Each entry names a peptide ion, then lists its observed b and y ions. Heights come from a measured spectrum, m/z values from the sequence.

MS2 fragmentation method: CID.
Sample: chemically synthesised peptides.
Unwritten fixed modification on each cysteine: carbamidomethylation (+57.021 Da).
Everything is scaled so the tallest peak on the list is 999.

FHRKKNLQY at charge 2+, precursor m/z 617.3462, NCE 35
285.135:63 = b2
285.169:63 = b4 2+
310.140:51 = y2
397.232:8 = y6 2+
423.224:23 = y3
441.236:45 = b3
462.780:28 = b7 2+
475.283:8 = y7 2+
526.809:999 = b8 2+
537.267:52 = y4
543.812:122 = y8 2+
569.331:130 = b4
665.362:41 = y5
697.426:139 = b5
793.457:87 = y6
811.469:61 = b6
924.553:89 = b7
949.558:65 = y7

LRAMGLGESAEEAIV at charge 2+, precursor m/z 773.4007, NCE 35
231.170:9 = y2
270.192:22 = b2
302.207:5 = y3
341.230:8 = b3
350.202:2 = b7 2+
431.250:5 = y4
458.239:9 = b9 2+
472.270:37 = b4
529.292:18 = b5
558.279:34 = b11 2+
560.293:9 = y5
622.801:64 = b12 2+
631.330:19 = y6
642.376:71 = b6
658.319:757 = b13 2+
699.397:28 = b7
714.861:999 = b14 2+
718.362:23 = y7
828.440:48 = b8
847.404:6 = y8
904.426:14 = y9
915.472:19 = b9
986.509:37 = b10
1017.510:2 = y10
1074.531:17 = y11
1115.551:34 = b11
1205.572:2 = y12
1244.594:33 = b12
1276.609:13 = y13
1315.631:123 = b13
1428.715:2 = b14

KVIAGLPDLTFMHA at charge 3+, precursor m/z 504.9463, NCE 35
171.131:6 = b3 2+
206.650:1 = b4 2+
227.114:70 = y2
228.171:8 = b2
235.160:1 = b5 2+
253.115:17 = y4 2+
291.702:15 = b6 2+
303.639:41 = y5 2+
340.229:20 = b7 2+
341.255:31 = b3
358.154:164 = y3
360.181:48 = y6 2+
397.742:40 = b8 2+
412.292:29 = b4
466.221:999 = y8 2+
469.313:112 = b5
504.808:1 = b10 2+
505.223:1 = y4
522.763:16 = y9 2+
551.273:17 = y10 2+
578.342:65 = b11 2+
582.397:581 = b6
586.792:26 = y11 2+
606.270:237 = y5
643.334:2 = y12 2+
643.862:18 = b12 2+
679.450:1 = b7
692.868:8 = y13 2+
712.392:53 = b13 2+
719.354:31 = y6
794.477:101 = b8
834.381:30 = y7
907.561:30 = b9
931.434:31 = y8
1008.609:7 = b10
1044.518:1 = y9
1101.540:1 = y10
1155.677:1 = b11

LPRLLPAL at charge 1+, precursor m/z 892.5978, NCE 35
300.192:42 = y3
367.245:143 = b3
413.276:51 = y4
480.329:93 = b4
526.360:3 = y5
593.413:266 = b5
682.461:605 = y6
690.466:33 = b6
761.503:561 = b7
779.514:999 = y7